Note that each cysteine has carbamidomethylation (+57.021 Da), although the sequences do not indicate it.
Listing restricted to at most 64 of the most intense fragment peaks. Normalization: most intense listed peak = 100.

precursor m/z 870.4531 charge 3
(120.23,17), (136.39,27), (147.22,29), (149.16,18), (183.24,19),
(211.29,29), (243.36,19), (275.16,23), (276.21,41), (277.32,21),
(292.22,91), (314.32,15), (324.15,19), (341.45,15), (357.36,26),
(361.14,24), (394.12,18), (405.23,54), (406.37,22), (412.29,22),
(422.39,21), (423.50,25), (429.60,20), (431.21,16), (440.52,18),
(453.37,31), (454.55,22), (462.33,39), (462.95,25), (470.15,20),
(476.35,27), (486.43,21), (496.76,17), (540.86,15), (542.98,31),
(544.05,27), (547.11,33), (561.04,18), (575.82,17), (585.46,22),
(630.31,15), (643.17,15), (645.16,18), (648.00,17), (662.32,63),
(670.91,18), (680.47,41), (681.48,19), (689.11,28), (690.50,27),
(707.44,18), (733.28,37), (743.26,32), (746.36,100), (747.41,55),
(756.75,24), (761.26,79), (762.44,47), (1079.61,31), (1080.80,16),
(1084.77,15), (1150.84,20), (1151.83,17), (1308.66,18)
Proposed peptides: {"MCLAADVPLIESGTAGYLGQVTTIK isolated at M+1": "90%"}
PTMs: only the fixed ones
Elemental formula: C114H190N28O37S2
Cleavages seen: 14 of 24
Observed mass: 2608.337 Da (M+1 peak)
Stretches of unproven order: M1-C2, P8-I10, E11-S12, G13-T14, G16-L18, G19-V21, T23-I24
Matched peaks: y1 at 147.22 | y3 at 361.14 | y4 at 462.33 | y7 at 746.36 | y10 at 1079.61 | y11^2 at 575.82 | y13 at 1308.66 | b2 at 292.22 | b3 at 405.23 | b4 at 476.35 | b5 at 547.11 | b6 at 662.32 | b7 at 761.26 | b10 at 1084.77 | b10^2 at 542.98 | b7-H2O at 743.26 | y11 or y23-NH3^2 at 1150.84 | y7 M+1 at 747.41 | b7 M+1 at 762.44 | y10 M+1 at 1080.80

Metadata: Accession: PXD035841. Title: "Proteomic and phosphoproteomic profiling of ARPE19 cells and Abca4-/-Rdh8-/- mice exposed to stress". The study's record names Homo sapiens and Mus musculus. The sample: genotype: Abca4-/-Rdh8-/- double knockout; material: retina. Proteolysis was carried out with trypsin. Recorded with HCD fragmentation (instrument: Orbitrap Fusion Lumos). Expect fragment mass errors of up to 0.5 m/z.